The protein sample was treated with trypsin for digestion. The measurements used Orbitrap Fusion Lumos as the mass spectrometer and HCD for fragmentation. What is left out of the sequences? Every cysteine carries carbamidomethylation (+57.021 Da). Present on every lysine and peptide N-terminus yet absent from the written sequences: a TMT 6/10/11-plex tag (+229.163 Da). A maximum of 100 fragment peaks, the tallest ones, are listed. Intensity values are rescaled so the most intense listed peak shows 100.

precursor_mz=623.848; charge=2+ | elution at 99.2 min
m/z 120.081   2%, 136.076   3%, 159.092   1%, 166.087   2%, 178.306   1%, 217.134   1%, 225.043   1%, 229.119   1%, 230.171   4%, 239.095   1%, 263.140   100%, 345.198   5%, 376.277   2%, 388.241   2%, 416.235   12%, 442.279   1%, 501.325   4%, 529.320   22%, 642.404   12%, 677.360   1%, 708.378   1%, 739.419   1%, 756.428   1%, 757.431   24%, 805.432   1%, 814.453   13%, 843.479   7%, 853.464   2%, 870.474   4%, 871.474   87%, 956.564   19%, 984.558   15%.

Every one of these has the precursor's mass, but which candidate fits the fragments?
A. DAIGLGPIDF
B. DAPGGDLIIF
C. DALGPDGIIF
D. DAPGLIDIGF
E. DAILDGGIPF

DAILDGGIPF, candidate E. The b and y ions that match come to 4 for A, 3 for B, 4 for C, 3 for D and 10 for E.

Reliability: secure
Identified fragments: y2 at 263.140 | b7 at 871.474 | b5 at 757.431 | b3 at 529.320 | a8 at 956.564 | b8 at 984.558 | b6 at 814.453 | b2 at 416.235 | b4 at 642.404 | a7 at 843.479 | b1 at 345.198 | a3 at 501.325 | whole tag at 230.171 | a2 at 388.241 | b7-H2O at 853.464 | imm. F at 120.081 | y1 at 166.087 | internal LD at 229.119 | b5-H2O at 739.419